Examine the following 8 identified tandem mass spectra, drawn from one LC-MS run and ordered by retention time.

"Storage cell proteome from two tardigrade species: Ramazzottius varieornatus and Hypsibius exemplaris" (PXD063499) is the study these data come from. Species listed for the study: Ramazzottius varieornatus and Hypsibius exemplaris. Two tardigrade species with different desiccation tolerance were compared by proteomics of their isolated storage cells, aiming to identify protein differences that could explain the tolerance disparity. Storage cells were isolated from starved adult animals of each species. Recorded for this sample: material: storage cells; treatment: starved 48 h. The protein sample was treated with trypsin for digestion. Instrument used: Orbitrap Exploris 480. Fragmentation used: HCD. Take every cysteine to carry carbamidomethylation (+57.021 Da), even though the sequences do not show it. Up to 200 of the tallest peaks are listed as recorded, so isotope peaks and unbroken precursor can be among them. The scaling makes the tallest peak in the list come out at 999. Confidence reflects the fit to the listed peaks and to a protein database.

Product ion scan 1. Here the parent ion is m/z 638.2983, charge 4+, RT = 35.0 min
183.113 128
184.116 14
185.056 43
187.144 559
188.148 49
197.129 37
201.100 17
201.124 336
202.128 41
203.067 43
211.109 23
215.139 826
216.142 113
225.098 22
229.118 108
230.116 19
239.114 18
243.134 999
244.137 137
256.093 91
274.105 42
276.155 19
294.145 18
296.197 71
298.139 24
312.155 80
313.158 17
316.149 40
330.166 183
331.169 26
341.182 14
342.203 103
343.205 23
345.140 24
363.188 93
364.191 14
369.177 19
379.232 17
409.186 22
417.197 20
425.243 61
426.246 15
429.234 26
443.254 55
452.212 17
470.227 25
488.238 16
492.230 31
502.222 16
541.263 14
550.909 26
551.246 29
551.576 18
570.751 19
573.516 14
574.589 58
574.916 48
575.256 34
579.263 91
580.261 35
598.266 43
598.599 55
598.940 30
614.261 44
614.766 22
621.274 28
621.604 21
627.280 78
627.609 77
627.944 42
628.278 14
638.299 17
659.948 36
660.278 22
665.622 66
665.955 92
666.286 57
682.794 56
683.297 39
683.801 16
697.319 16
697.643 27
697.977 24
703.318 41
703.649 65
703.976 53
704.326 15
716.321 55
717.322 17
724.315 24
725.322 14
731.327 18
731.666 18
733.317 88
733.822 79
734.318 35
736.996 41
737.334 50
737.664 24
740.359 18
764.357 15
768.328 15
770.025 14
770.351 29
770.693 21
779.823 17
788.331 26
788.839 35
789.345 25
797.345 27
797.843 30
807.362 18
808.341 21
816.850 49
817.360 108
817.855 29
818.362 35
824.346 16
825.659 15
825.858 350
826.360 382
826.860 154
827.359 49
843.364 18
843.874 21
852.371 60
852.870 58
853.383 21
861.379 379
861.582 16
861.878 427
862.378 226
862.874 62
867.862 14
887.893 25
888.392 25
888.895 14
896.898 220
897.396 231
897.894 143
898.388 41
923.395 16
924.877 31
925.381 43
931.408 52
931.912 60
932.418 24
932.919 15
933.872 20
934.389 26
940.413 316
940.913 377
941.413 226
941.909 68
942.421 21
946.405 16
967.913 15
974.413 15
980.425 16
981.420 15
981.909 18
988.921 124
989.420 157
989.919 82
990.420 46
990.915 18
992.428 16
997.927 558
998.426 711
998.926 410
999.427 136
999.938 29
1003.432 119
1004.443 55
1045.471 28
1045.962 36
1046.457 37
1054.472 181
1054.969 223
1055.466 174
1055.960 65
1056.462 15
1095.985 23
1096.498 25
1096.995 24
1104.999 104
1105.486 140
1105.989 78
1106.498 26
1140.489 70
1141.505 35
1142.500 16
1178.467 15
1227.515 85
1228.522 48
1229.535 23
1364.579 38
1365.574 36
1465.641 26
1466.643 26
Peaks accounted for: 276.16 y2+; 363.19 y3+; 492.23 y4+; 579.26 y5+; 716.32 y6+; 817.36 y7+; 409.19 y7++; 946.41 y8+; 1003.43 y9+; 502.22 y9++; 1140.49 y10+; 570.75 y10++; 1227.52 y11+; 614.26 y11++; 1364.58 y12+; 682.79 y12++; 1465.64 y13+; 733.32 y13++; 797.35 y14++; 825.86 y15++; 550.91 y15+++; 861.38 y16++; 574.59 y16+++; 896.90 y17++; 598.27 y17+++; 940.41 y18++; 627.28 y18+++; 997.93 y19++; 665.62 y19+++; 1054.47 y20++; 703.32 y20+++; 1105.00 y21++; 737.00 y21+++; 770.03 y22+++; 243.13 b2+; 342.20 b3+; 443.25 b4+; 724.32 y13-H2O++; 788.33 y14-H2O++; 788.84 y14-NH3++; 816.85 y15-H2O++; 852.37 y16-H2O++; 887.89 y17-H2O++; 931.41 y18-H2O++; 988.92 y19-H2O++; 1045.47 y20-H2O++; 1095.99 y21-H2O++; 425.24 b4-H2O+; 215.14 a2+; 638.30 p++++; 183.11 VT-H2O internal; 185.06 DS-H2O internal; 201.12 VT internal; 203.07 DS internal; 211.11 EV-H2O internal; 225.10 HS internal; 229.12 EV internal; 230.12 QT internal; 239.11 TH internal; 256.09 DSA-H2O internal; 274.11 DSA internal; 298.14 LDS-H2O internal; 312.16 EVT-H2O internal; 316.15 LDS internal; 330.17 EVT internal; 345.14 DSAA internal; 417.20 TLDS internal; 429.23 VTLD internal; 184.12 VT-H2O internal 13C; 202.13 VT internal 13C; 216.14 a2+ 13C; 244.14 b2+ 13C; 313.16 EVT-H2O internal 13C; 331.17 EVT internal 13C; 343.21 b3+ 13C; 364.19 y3+ 13C; 426.25 b4-H2O+ 13C; 551.25 y15+++ 13C; 551.58 y15+++ 13C2; 580.26 y5+ 13C; 598.60 y17+++ 13C; 614.77 y11++ 13C; 627.61 y18+++ 13C; 627.94 y18+++ 13C2; 628.28 y18+++ 13C3; 665.96 y19+++ 13C; 666.29 y19+++ 13C2; 683.30 y12++ 13C; 683.80 y12++ 13C2; 703.65 y20+++ 13C; 717.32 y6+ 13C; 733.82 y13++ 13C; 734.32 y13++ 13C2; 737.33 y21+++ 13C; 737.66 y21+++ 13C2; 789.35 y14-NH3++ 13C; 797.84 y14++ 13C; 818.36 y7+ 13C; 826.36 y15++ 13C; 826.86 y15++ 13C2; 827.36 y15++ 13C3; 852.87 y16-H2O++ 13C; 861.88 y16++ 13C; 862.38 y16++ 13C2; 862.87 y16++ 13C3; 888.39 y17-H2O++ 13C; 888.90 y17-H2O++ 13C2; 897.40 y17++ 13C; 897.89 y17++ 13C2; 898.39 y17++ 13C3; 931.91 y18-H2O++ 13C; 932.42 y18-H2O++ 13C2; 932.92 y18-H2O++ 13C3; 940.91 y18++ 13C; 941.41 y18++ 13C2; 941.91 y18++ 13C3; 989.42 y19-H2O++ 13C; 989.92 y19-H2O++ 13C2; 990.42 y19-H2O++ 13C3; 998.43 y19++ 13C; 998.93 y19++ 13C2; 999.43 y19++ 13C3; 1004.44 y9+ 13C; 1054.97 y20++ 13C; 1055.47 y20++ 13C2; 1055.96 y20++ 13C3; 1228.52 y11+ 13C; 1229.54 y11+ 13C2; 1365.57 y12+ 13C; 1466.64 y13+ 13C
Proposed peptides:
1. IEVTLDSAAGQTHSHGETHSESEK (confidence 99%)
Formula: C104H164N32O43
Mass error: +0.4 ppm
Share of listed intensity explained: 85%
Species: Ramazzottius varieornatus
Order not fixed by the main ion series: I1-E2, E23-K24

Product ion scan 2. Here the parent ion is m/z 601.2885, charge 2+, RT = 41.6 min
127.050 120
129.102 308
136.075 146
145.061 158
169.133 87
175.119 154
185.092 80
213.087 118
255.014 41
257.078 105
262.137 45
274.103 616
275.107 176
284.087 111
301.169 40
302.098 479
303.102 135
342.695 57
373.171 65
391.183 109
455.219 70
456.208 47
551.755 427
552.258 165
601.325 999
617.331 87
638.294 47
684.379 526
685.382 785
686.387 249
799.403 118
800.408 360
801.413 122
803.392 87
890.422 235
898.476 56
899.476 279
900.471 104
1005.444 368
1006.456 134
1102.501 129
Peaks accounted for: 175.12 y1+; 617.33 y5+; 803.39 y7+; 890.42 y8+; 1005.44 y9+; 1102.50 y10+; 551.76 y10++; 456.21 b5+; 169.13 a2+; 274.10 SGE internal; 373.17 SGEV internal; 275.11 SGE internal 13C; 552.26 y10++ 13C; 1006.46 y9+ 13C
Proposed peptides:
1. VPDSGEVEVDR (confidence 99%)
Formula: C49H80N14O21
Mass error: +0.2 ppm
Share of listed intensity explained: 33%
Species: Ramazzottius varieornatus
Order not fixed by the main ion series: V7-D10

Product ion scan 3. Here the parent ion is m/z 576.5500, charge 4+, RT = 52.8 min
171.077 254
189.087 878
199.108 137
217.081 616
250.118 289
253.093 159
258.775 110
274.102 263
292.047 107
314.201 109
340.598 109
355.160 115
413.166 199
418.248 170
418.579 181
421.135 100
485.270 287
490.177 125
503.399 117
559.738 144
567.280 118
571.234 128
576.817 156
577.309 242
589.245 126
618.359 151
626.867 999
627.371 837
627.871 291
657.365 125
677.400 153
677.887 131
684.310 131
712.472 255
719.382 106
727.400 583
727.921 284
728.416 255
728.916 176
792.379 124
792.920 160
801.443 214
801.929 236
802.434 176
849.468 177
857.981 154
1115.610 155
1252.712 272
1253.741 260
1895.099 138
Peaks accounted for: 712.47 y6+; 1252.71 y11+; 626.87 y11++; 418.25 y11+++; 677.40 y12++; 727.92 y13++; 801.44 y14++; 857.98 y15++; 217.08 b2+; 274.10 b3+; 490.18 b5+; 589.25 b6+; 618.36 y11-NH3++; 792.92 y14-NH3++; 849.47 y15-NH3++; 571.23 b6-H2O+; 684.31 b7-H2O+; 189.09 a2+; 199.11 TP internal; 413.17 PEAD internal; 418.58 y11+++ 13C; 627.37 y11++ 13C; 627.87 y11++ 13C2
Proposed peptides:
1. SEGDTVLM[Oxidation]TTPEADKPIVQKK (confidence 90%)
Formula: C98H167N25O36S
Mass error: -0.8 ppm
Share of listed intensity explained: 59%
Species: Ramazzottius varieornatus
Order not fixed by the main ion series: S1-E2, D4-T5, P11-K15, P16-K21

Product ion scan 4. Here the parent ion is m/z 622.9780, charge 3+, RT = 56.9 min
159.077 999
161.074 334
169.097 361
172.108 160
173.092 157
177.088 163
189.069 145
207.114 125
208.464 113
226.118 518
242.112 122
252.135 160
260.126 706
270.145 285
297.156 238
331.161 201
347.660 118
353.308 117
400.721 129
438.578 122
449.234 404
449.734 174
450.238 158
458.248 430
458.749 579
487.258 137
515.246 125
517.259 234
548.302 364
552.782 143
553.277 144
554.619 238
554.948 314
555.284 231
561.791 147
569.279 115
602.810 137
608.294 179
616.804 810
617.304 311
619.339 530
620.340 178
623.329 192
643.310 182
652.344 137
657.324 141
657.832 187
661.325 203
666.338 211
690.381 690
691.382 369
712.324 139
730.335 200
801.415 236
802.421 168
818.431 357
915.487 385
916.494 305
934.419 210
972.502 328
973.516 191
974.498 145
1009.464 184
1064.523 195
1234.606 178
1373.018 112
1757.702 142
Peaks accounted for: 449.23 y5+; 548.30 y6+; 619.34 y7+; 690.38 y8+; 818.43 y9+; 915.49 y10+; 458.25 y10++; 972.50 y11+; 173.09 y4-NH3++; 801.42 y9-NH3+; 400.72 y9-H2O++; 297.16 b3-H2O+; 643.31 b7-H2O+; 730.34 b8-H2O+; 934.42 b10-H2O+; 242.11 SAT-H2O internal; 260.13 SAT internal; 331.16 VSGS internal; 450.24 y5+ 13C; 620.34 y7+ 13C; 691.38 y8+ 13C; 802.42 y9-NH3+ 13C; 916.49 y10+ 13C
Proposed peptides:
1. QSVSSATSFGPQAAVSGSAK (confidence 90%)
Formula: C78H127N23O30
Mass error: +0.1 ppm
Share of listed intensity explained: 41%
Species: Ramazzottius varieornatus
Order not fixed by the main ion series: Q1-F9, S16-K20

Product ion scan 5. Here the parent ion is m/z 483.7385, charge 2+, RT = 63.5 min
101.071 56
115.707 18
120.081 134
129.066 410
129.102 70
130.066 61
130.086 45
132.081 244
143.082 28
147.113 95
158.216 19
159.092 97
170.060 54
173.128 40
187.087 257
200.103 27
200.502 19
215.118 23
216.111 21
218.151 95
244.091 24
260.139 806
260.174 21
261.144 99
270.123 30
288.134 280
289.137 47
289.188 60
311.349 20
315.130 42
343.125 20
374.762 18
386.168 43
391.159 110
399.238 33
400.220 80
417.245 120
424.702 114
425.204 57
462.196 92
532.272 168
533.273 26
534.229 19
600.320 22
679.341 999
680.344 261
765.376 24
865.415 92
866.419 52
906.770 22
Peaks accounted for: 147.11 y1+; 218.15 y2+; 289.19 y3+; 417.25 y4+; 532.27 y5+; 679.34 y6+; 865.42 y7+; 288.13 b2+; 129.10 y1-H2O+; 130.09 y1-NH3+; 399.24 y4-H2O+; 400.22 y4-NH3+; 424.70 y7-NH3++; 270.12 b2-H2O+; 260.14 a2+; 143.08 AA internal; 200.10 QA internal; 244.09 DQ internal; 315.13 DQA internal; 386.17 DQAA internal; 391.16 FDQ internal; 462.20 FDQA internal; 101.07 imm(Q); 120.08 imm(F); 159.09 imm(W); 261.14 a2+ 13C; 289.14 b2+ 13C; 425.20 y7-NH3++ 13C; 533.27 y5+ 13C; 680.34 y6+ 13C; 866.42 y7+ 13C
Proposed peptides:
1. TWFDQAAK (confidence 99%)
Formula: C45H63N11O13
Mass error: +1.8 ppm
Share of listed intensity explained: 76%
Species: Ramazzottius varieornatus
Order not fixed by the main ion series: none

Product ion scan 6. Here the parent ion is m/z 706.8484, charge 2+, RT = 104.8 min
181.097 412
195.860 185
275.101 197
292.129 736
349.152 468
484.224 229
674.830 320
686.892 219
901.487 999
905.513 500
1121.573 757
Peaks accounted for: 901.49 y7+; 1121.57 y9+; 292.13 b2+; 349.15 b3+; 275.10 b2-NH3+
Proposed peptides:
1. YQGYPYSFLFK (confidence 90%)
Formula: C72H93N13O17
Mass error: +0.7 ppm
Share of listed intensity explained: 63%
Order not fixed by the main ion series: Y1-Q2, P5-K11

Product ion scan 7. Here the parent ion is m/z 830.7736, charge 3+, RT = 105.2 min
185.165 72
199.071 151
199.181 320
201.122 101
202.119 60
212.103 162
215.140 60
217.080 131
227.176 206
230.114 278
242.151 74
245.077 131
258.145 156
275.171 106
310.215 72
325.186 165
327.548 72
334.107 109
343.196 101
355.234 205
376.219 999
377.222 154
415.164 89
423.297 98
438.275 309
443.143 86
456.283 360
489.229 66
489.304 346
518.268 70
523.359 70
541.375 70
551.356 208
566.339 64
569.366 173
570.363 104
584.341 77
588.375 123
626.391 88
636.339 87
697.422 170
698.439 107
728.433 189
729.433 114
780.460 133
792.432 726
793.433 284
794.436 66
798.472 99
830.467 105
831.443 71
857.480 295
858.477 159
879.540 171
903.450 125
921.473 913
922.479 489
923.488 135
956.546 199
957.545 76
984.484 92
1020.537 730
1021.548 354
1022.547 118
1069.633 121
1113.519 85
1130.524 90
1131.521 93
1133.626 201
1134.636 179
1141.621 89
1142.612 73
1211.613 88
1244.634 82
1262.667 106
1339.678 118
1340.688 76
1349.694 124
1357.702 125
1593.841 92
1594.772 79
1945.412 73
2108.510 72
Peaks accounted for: 275.17 y2+; 376.22 y3+; 489.30 y4+; 588.38 y5+; 792.43 y7+; 921.47 y8+; 1020.54 y9+; 1133.63 y10+; 1262.67 y11+; 1349.69 y12+; 227.18 b2+; 355.23 b3+; 456.28 b4+; 569.37 b5+; 626.39 b6+; 697.42 b7+; 798.47 b8+; 1141.62 b11+; 1357.70 b13+; 258.15 y2-NH3+; 570.36 y5-H2O+; 728.43 y7-CH4SO+; 956.55 y9-CH4SO+; 1069.63 y10-CH4SO+; 438.28 b4-H2O+; 551.36 b5-H2O+; 780.46 b8-H2O+; 879.54 b9-H2O+; 1211.61 b12-NH3+; 1339.68 b13-H2O+; 199.18 a2+; 541.38 a5+; 199.07 ES-H2O internal; 201.12 TV internal; 202.12 QT-CO internal; 212.10 QT-H2O internal; 215.14 TL internal; 217.08 ES internal; 230.11 QT internal; 242.15 IQ internal; 245.08 DE internal; 325.19 IQT-H2O internal; 334.11 EGM[Oxidation] internal; 343.20 IQT internal; 377.22 y3+ 13C; 729.43 y7-CH4SO+ 13C; 793.43 y7+ 13C; 794.44 y7+ 13C2; 922.48 y8+ 13C; 923.49 y8+ 13C2; 957.55 y9-CH4SO+ 13C; 1021.55 y9+ 13C; 1022.55 y9+ 13C2; 1134.64 y10+ 13C; 1340.69 b13-H2O+ 13C
Proposed peptides:
1. IIQTLGATVDESELVEGM[Oxidation]VLTQK (confidence 99%)
Formula: C107H184N26O39S
Mass error: +2.2 ppm
Share of listed intensity explained: 82%
Species: Ramazzottius varieornatus
Order not fixed by the main ion series: V9-E11, G17-M18, Q22-K23

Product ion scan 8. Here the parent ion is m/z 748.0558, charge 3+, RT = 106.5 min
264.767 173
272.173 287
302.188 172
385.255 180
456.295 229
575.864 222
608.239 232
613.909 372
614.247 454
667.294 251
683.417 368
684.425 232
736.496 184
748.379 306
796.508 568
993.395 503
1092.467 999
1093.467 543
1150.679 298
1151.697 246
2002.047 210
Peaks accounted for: 272.17 y2+; 385.26 y3+; 456.30 y4+; 683.42 y6+; 796.51 y7+; 993.40 b8+; 1092.47 b9+; 684.43 y6+ 13C; 1093.47 b9+ 13C
Proposed peptides:
1. DADNERYEVPASVLNLAIPR (confidence 90%)
Formula: C97H156N28O33
Mass error: +2.9 ppm
Share of listed intensity explained: 56%
Species: Ramazzottius varieornatus
Order not fixed by the main ion series: D1-E8, P10-V13, N15-L16, P19-R20